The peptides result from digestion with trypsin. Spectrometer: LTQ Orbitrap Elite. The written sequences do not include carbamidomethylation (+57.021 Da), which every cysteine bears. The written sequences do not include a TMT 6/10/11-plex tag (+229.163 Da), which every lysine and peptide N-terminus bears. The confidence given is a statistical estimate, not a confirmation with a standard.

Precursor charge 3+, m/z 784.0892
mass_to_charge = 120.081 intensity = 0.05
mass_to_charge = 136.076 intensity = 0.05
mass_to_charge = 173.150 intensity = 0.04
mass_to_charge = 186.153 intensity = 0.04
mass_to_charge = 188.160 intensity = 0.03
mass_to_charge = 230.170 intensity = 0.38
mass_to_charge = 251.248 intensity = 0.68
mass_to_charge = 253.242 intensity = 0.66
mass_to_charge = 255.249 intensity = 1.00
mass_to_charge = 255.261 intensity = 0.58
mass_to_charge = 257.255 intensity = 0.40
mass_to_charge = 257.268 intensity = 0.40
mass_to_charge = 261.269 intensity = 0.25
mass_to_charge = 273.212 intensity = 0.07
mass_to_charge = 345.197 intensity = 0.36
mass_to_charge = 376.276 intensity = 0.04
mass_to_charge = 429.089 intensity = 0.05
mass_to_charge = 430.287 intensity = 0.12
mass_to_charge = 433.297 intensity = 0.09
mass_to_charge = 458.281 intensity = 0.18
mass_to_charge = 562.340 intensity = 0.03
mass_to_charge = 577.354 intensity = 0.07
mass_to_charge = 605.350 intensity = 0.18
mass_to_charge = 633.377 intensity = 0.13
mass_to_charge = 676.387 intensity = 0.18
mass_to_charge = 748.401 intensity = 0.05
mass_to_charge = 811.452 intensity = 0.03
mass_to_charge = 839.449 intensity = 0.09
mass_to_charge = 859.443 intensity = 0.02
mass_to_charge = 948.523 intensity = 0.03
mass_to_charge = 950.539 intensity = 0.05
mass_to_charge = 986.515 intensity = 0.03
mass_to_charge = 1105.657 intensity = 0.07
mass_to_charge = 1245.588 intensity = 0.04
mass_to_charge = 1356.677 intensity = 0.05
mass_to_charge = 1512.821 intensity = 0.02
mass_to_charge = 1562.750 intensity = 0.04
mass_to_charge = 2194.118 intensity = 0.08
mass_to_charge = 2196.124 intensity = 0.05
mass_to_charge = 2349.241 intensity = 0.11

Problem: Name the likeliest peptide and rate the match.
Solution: DIFAYFSGDKDAEGK [firm, 99%]

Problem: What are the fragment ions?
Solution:
  120.081 F immonium
  136.076 Y immonium
  230.170 cleaved tag
  345.197 b1
  376.276 y1
  430.287 a2
  433.297 y2
  458.281 b2
  562.340 y3
  577.354 a3
  605.350 b3
  633.377 y4
  676.387 b4
  748.401 y5
  811.452 a5
  839.449 b5
  859.443 b11^2
  986.515 b6
  1105.657 y6
  1245.588 b9

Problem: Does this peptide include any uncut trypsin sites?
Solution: 1 skipped, after K10.

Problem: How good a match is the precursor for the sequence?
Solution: The m/z should be 784.0893 in theory, so the error is -0.1 ppm.

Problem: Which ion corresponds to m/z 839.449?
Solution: m/z 839.449: b5, the first 5 residues (DIFAY), charge 1+.